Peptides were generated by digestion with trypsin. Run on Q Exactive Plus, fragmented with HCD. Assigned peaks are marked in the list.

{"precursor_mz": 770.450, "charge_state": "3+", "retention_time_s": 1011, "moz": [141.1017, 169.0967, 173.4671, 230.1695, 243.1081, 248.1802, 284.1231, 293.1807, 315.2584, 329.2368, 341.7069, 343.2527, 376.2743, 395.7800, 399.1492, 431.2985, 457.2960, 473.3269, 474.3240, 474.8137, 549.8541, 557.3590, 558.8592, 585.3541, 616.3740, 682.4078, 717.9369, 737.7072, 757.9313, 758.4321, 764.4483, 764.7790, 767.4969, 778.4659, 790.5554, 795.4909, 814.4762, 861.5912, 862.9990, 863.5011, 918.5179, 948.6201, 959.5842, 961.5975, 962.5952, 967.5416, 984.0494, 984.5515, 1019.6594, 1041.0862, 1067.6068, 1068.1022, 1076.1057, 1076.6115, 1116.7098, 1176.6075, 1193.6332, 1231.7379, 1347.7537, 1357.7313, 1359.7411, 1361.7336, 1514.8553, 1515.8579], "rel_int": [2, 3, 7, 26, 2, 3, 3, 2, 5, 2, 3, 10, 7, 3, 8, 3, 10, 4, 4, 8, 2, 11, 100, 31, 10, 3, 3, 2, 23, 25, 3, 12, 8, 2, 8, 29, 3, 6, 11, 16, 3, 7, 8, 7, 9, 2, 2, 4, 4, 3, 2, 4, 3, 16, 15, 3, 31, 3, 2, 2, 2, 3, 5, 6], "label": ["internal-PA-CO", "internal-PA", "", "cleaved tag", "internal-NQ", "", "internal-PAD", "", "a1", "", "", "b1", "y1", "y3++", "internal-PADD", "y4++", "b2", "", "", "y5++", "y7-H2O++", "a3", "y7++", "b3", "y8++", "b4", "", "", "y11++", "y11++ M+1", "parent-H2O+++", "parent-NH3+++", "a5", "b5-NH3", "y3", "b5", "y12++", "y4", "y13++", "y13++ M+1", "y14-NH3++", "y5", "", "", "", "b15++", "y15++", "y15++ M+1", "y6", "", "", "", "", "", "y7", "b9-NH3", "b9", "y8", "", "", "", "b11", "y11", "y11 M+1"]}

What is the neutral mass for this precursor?
Neutral mass = 3 × (m/z − 1.00728) = 2308.328 Da.

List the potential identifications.
[+229.1629]-LNQPLPADDPASAGK[+229.1629]K[+229.1629] (near certain, 99%)

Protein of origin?
Coupling of ubiquitin conjugation to ER degradation protein 1 (CTHT_0033060, G0S5I3, Chaetomium thermophilum), residues 159 to 174.

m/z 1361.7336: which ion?
At m/z 1361.7336 the ion is b11, which denotes the first 11 residues (LNQPLPADDPA), charge 1+.

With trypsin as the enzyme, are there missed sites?
1 in total, after K15.

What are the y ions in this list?
y1, y3, y4, y5, y6, y7, y8, y11, y12, y13 and y15.